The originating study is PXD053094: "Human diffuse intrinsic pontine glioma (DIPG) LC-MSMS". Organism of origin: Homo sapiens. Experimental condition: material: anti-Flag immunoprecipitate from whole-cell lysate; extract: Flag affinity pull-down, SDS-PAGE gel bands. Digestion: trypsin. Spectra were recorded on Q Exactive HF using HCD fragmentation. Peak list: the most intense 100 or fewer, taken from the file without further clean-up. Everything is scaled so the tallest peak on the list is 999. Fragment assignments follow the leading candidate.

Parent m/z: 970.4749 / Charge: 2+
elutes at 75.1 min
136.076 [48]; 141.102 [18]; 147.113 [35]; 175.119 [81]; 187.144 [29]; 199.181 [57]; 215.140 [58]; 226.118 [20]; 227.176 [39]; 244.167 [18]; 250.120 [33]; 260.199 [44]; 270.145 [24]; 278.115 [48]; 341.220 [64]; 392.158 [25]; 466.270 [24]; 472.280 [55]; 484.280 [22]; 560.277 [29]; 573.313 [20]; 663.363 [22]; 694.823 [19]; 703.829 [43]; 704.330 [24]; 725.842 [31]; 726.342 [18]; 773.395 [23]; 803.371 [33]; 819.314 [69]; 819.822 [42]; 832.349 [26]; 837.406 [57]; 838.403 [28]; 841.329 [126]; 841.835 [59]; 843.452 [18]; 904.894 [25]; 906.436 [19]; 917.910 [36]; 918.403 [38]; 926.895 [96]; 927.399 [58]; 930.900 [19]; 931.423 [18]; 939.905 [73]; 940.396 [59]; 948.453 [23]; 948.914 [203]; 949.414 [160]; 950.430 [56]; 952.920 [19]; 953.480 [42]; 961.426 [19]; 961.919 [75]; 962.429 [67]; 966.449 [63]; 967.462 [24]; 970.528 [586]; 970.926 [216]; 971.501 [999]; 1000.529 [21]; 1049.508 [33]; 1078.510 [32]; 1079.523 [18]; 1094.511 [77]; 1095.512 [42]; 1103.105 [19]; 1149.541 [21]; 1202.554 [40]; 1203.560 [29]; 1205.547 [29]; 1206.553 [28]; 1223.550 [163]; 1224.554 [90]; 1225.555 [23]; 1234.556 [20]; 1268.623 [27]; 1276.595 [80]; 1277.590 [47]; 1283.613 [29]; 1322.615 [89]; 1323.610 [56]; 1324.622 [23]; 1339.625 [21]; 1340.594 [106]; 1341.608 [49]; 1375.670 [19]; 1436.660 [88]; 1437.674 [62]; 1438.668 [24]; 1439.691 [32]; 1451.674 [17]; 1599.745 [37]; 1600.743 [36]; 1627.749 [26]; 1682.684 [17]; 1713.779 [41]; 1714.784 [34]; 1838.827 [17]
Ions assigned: 1223.550 = y9 | 1224.554 = y9 isotope | 1322.615 = y10 | 1436.660 = y11 | 175.119 = y1 | 1094.511 = y8 | 341.220 = b3 | 966.449 = y7 | 1437.674 = y11 isotope | 199.181 = a2 | 837.406 = y6 | 1323.610 = y10 isotope | 136.076 = imm Y | 1095.512 = y8 isotope | 1713.779 = y13 | 227.176 = b2 | 1599.745 = y12 | 1600.743 = y12 isotope | 1714.784 = y13 isotope | 1205.547 = y9-H2O | 838.403 = y6 isotope | 1206.553 = y9-H2O isotope | 392.158 = int NYN | 1438.668 = y11 2nd isotope | 948.453 = y7-H2O | 1324.622 = y10 2nd isotope | 1225.555 = y9 2nd isotope | 663.363 = y5
Ranked matches:
- IINYNVEQEC(+71.04)NNFLR [99%]
PTMs: propionamide on C10; Calculated mass: 1938.9258 Da; Matched intensity: 24%; Bond coverage: 10 of 14; Organism: Homo sapiens; Precursor neutral mass: 1938.935 Da; Residues the ladder does not order: N11-L14